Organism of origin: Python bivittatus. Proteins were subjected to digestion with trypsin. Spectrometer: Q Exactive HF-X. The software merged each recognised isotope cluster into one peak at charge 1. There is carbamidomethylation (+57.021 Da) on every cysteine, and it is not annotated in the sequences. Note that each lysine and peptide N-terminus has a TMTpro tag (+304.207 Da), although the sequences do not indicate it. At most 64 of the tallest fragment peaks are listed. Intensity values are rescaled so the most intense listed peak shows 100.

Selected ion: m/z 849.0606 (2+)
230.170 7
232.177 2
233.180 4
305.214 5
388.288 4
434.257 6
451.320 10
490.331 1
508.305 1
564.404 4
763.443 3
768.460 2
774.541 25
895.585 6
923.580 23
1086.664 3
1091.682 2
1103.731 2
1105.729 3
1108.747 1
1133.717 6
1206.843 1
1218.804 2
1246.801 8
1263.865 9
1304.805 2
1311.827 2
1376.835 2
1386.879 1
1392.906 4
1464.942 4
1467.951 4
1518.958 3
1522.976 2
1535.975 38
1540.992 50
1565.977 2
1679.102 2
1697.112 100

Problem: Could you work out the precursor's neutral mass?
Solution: 1696.107 Da = 2 × (m/z − 1.00728).

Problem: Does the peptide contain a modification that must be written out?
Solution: Nope.

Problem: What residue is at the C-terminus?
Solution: Lysine, written K.

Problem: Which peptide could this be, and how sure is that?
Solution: {"EGKPLLK": "almost certain"}

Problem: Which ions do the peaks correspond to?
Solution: {"305.214": "whole tag", "434.257": "b1", "451.320": "y1", "564.404": "y2", "774.541": "y4", "895.585": "a3", "923.580": "b3", "1105.729": "a5", "1133.717": "b5", "1206.843": "y5", "1218.804": "a6", "1246.801": "b6", "1263.865": "y6", "1697.112": "precursor"}